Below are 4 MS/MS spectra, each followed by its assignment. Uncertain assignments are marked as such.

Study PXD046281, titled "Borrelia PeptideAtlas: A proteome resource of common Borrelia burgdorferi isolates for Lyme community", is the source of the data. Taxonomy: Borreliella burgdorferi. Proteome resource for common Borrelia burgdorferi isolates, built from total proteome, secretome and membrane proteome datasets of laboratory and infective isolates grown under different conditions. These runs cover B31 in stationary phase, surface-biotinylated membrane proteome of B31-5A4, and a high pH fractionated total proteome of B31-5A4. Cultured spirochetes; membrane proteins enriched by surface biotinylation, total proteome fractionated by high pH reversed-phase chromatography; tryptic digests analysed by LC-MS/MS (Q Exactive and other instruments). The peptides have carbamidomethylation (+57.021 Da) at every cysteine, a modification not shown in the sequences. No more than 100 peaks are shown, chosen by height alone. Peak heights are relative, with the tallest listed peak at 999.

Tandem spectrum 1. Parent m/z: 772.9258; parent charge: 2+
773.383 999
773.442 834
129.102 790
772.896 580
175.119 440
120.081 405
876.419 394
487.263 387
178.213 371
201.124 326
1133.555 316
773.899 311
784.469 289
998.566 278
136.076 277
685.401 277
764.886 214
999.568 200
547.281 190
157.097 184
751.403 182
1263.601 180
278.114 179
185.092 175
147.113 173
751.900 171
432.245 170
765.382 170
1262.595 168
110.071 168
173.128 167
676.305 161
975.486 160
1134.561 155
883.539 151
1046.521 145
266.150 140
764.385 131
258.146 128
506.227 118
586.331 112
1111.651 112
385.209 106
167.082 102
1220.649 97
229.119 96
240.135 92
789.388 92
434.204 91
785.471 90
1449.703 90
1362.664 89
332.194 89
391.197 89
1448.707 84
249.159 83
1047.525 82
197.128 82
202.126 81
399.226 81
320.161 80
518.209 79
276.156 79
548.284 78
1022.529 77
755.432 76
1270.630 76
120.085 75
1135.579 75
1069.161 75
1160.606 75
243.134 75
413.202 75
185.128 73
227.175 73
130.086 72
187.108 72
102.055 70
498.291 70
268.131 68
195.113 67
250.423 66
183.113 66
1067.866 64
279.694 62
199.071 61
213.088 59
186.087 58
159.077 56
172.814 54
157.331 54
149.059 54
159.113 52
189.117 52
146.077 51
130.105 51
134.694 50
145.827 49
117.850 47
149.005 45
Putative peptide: [Acetyl]-IYN[Deamidated]LDVVVVPTNR [moderate, 80%]; [Acetyl]-IYNLDVVVVPTNR with an M+1 precursor [very low, 10%]
Deamidation and a 13C precursor both add about 1 Da.
Measured neutral mass: 1543.837 Da
Peak identities (best match):
136.076  imm. Y
175.119  y1
487.263  y4
547.281  b4
548.284  b4 13C
586.331  y5
685.401  y6
784.469  y7
785.471  y7 13C
883.539  y8
998.566  y9
999.568  y9 13C
1111.651  y10

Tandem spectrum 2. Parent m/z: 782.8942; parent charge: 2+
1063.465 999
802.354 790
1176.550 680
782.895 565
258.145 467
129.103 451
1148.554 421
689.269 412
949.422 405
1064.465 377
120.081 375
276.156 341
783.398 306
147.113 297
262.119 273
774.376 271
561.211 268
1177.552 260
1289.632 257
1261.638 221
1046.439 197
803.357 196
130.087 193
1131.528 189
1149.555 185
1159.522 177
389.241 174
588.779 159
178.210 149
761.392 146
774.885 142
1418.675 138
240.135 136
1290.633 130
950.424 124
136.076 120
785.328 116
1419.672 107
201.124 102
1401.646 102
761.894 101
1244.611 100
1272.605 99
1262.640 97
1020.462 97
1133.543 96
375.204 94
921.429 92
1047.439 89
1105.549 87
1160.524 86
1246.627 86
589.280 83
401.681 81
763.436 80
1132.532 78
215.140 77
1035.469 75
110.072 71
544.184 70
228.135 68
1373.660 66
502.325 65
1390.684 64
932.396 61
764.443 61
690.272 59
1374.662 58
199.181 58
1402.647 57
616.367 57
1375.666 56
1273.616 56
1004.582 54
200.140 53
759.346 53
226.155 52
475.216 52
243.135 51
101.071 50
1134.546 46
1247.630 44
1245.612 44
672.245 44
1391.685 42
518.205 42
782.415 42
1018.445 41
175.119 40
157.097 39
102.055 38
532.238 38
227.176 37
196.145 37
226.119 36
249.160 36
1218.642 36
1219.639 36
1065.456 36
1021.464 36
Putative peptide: [Acetyl]-S[Phospho]KSRFTSFLLEK [low, 55%]; [Acetyl]-SKSRFT[Phospho]SFLLEK [very low, 20%]; [Acetyl]-SKSRFTS[Phospho]FLLEK [very low, 15%]
Localization is not certain.
Measured neutral mass: 1563.774 Da
Peak identities (best match):
102.055  imm. E
120.081  imm. F
129.103  y1-H2O
130.087  y1-NH3
147.113  y1
199.181  LL-CO internal
215.140  LE-CO internal
227.176  LL internal
240.135  b2-H3PO4
243.135  LE internal
258.145  y2-H2O
276.156  y2
389.241  y3
502.325  y4
532.238  b8^2+
588.779  b9^2+
589.280  b9^2+ 13C
774.376  precursor-NH3^2+
774.885  precursor-NH3^2+ 13C
782.895  precursor^2+
783.398  precursor^2+ 13C
1035.469  a8
1046.439  b8-NH3
1047.439  b8-NH3 13C
1063.465  b8
1064.465  b8 13C
1065.456  b8 13C2
1148.554  a9
1149.555  a9 13C
1159.522  b9-NH3
1160.524  b9-NH3 13C
1176.550  b9
1177.552  b9 13C
1261.638  a10
1262.640  a10 13C
1272.605  b10-NH3
1273.616  b10-NH3 13C
1289.632  b10
1290.633  b10 13C
1390.684  a11
1391.685  a11 13C
1401.646  b11-NH3
1402.647  b11-NH3 13C
1418.675  b11
1419.672  b11 13C

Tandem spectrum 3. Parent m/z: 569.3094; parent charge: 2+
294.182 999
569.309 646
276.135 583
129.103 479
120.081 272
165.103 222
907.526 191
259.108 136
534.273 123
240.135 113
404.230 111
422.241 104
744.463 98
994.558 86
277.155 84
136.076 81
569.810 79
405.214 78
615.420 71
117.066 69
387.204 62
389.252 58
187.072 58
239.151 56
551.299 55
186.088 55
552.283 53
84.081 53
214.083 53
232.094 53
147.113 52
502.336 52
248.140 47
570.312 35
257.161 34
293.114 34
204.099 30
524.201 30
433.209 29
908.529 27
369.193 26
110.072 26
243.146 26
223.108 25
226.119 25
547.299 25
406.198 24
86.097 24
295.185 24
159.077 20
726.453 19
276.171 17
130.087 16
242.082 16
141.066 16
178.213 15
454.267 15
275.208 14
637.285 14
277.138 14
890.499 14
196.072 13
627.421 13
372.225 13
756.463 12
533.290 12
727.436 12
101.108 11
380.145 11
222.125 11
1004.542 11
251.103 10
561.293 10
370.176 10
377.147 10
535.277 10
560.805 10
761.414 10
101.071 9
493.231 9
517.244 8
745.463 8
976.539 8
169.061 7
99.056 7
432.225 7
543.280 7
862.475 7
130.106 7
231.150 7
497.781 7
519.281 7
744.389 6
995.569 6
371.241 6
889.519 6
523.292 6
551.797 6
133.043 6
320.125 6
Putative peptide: TELN[Deamidated]KKEFK [very high, 99%]
Elemental formula: C51H84N12O17 | Theoretical neutral mass: 1136.6077 Da | Measured neutral mass: 1136.604 Da
Peak identities:
84.081  imm. K-NH3
86.097  imm. L/I
101.108  imm. K
120.081  imm. F
129.103  y1-H2O
130.087  y1-NH3
130.106  y1-H2O 13C
147.113  y1
276.171  y2-H2O
277.155  y2-NH3
294.182  y2
295.185  y2 13C
372.225  N[Deamidated]KK internal
405.214  y3-H2O
406.198  y3-NH3
454.267  y7^2+
569.309  precursor^2+
569.810  precursor^2+ 13C
570.312  precursor^2+ 13C2
889.519  y7-H2O
890.499  y7-NH3
907.526  y7
908.529  y7 13C

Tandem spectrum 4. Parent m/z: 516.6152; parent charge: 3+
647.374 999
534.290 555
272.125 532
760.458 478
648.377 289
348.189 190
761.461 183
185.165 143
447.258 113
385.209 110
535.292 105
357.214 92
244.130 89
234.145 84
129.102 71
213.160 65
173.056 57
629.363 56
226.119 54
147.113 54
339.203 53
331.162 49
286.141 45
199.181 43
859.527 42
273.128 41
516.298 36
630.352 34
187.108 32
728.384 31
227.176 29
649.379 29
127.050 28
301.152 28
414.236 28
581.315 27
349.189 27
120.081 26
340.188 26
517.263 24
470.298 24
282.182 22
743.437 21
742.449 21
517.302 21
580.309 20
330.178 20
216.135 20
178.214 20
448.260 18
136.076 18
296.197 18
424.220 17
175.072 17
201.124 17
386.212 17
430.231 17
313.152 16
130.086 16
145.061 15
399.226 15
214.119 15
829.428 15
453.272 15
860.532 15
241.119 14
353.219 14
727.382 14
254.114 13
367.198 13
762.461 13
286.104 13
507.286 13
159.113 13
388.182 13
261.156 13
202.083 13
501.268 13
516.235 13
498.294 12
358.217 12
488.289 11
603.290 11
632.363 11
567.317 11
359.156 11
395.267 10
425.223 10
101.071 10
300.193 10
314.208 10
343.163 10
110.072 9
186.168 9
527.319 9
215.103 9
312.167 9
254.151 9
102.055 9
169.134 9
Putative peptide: [Acetyl]-KMKSGDVILSVNSK [high, 90%]
Elemental formula: C66H118N18O22S | Theoretical neutral mass: 1546.8389 Da | Measured neutral mass: 1546.824 Da
Peak identities:
127.050  SG-H2O internal
129.102  y1-H2O
130.086  y1-NH3
145.061  SG internal
147.113  y1
159.113  SV-CO internal
173.056  GD internal
185.165  VI-CO internal
186.168  VI-CO internal 13C
187.108  SV internal
199.181  IL-CO internal
201.124  LS internal
202.083  NS internal
213.160  VI internal
214.119  VN internal
215.103  DV internal
216.135  y2-H2O
227.176  IL internal
234.145  y2
272.125  GDV internal
273.128  GDV internal 13C
282.182  LSV-H2O internal
296.197  ILS-H2O internal
300.193  LSV internal
301.152  SVN internal
314.208  ILS internal
330.178  y3-H2O
331.162  y3-NH3
348.189  y3
349.189  y3 13C
359.156  SGDV internal
385.209  GDVI internal
386.212  GDVI internal 13C
388.182  KSGD internal
414.236  LSVN internal
430.231  y4-NH3
447.258  y4
448.260  y4 13C
507.286  y10-H2O^2+
534.290  y5
535.292  y5 13C
629.363  y6-H2O
630.352  y6-NH3
647.374  y6
648.377  y6 13C
649.379  y6 13C2
742.449  y7-H2O
743.437  y7-NH3
760.458  y7
761.461  y7 13C
762.461  y7 13C2
859.527  y8
860.532  y8 13C